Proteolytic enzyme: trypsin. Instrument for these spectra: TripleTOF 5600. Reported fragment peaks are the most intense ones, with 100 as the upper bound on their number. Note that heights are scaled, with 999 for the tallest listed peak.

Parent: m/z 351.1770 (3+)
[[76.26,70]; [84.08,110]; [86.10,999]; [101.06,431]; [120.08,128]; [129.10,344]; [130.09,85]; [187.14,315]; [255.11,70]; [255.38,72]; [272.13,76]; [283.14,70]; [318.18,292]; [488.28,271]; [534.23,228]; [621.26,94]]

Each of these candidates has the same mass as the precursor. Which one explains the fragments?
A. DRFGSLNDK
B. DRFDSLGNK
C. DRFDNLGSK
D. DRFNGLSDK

Choose B, DRFDSLGNK.

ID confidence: firm, 99%
Explained peaks:
  318.18 y3
  272.13 b2
  534.23 b4
  621.26 b5
  129.10 y1-H2O
  130.09 y1-NH3
  255.11 b2-NH3
  84.08 imm. K-NH3
  86.10 imm. L/I
  120.08 imm. F